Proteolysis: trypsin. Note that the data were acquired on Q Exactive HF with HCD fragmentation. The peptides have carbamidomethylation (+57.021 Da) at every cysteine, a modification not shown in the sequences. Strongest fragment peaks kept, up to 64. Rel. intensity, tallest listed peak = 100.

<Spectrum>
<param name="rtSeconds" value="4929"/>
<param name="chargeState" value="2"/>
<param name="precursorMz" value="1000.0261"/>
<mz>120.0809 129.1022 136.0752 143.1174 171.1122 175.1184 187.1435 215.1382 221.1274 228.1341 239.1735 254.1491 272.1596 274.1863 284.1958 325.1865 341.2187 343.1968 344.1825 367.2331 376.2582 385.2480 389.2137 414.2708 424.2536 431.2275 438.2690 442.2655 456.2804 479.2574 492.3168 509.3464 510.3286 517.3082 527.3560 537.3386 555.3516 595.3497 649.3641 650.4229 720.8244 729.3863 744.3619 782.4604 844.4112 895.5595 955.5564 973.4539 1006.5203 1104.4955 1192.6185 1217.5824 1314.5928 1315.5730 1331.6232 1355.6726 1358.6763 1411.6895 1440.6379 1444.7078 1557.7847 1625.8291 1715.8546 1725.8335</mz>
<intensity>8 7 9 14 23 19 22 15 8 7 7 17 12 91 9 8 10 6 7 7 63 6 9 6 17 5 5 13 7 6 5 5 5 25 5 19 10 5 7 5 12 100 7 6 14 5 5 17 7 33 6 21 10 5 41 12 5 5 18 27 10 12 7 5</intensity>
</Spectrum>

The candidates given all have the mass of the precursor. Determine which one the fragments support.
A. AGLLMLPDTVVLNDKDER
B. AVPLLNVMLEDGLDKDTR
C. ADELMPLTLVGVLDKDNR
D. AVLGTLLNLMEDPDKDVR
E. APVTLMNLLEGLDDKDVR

The peptide is AVLGTLLNLMEDPDKDVR (D). Counting the matched b and y ions gives 1 for A, 2 for B, 1 for C, 19 for D and 4 for E.

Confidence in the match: 0.99
Marked peaks:
y1: 175.1184
y2: 274.1863
y3: 389.2137
y4: 517.3082
y6: 729.3863
y7: 844.4112
y8: 973.4539
y9: 1104.4955
y10: 1217.5824
y11: 1331.6232
y12: 1444.7078
y13: 1557.7847
y15: 1715.8546
b2: 171.1122
b3: 284.1958
b4: 341.2187
b5: 442.2655
b6: 555.3516
b9: 895.5595
y11-NH3: 1314.5928
b5-H2O: 424.2536
b6-H2O: 537.3386
b7-H2O: 650.4229
a2: 143.1174
a5: 414.2708
a6: 527.3560
TL-CO internal: 187.1435
TL internal: 215.1382
LN internal: 228.1341
LGT-H2O internal: 254.1491
LGT internal: 272.1596
KDV internal: 343.1968